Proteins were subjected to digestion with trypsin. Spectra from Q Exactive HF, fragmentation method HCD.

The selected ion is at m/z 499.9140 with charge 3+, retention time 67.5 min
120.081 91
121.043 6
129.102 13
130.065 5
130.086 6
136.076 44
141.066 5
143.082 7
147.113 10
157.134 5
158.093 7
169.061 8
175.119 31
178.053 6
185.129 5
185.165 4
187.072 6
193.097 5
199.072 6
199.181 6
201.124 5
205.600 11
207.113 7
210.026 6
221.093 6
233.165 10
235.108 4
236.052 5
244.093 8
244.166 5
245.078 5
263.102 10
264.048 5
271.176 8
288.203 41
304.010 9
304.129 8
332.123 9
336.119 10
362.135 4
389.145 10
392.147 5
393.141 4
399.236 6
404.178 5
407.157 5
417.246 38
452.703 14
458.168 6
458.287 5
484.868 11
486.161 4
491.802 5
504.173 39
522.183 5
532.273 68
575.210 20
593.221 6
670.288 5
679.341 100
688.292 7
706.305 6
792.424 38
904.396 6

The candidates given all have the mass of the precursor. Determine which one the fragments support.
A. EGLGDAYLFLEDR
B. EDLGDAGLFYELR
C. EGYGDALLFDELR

C
Matches among the b and y ions: 6 for A, 4 for B and 11 for C.

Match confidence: almost certain
Fragment matches: 175.119 [y1], 288.203 [y2], 417.246 [y3], 532.273 [y4], 679.341 [y5], 792.424 [y6], 187.072 [b2], 407.157 [b4], 522.183 [b5], 593.221 [b6], 706.305 [b7], 158.093 [y1-NH3], 271.176 [y2-NH3], 399.236 [y3-H2O], 169.061 [b2-H2O], 332.123 [b3-H2O], 389.145 [b4-H2O], 504.173 [b5-H2O], 575.210 [b6-H2O], 688.292 [b7-H2O], 157.134 [AL-CO internal], 185.129 [AL internal], 193.097 [GY-CO internal], 221.093 [GY internal], 235.108 [FD-CO internal], 244.093 [GDA internal], 245.078 [DE internal], 263.102 [FD internal], 336.119 [YGD internal], 392.147 [FDE internal], 393.141 [GYGD internal], 120.081 [Imm-F], 136.076 [Imm-Y]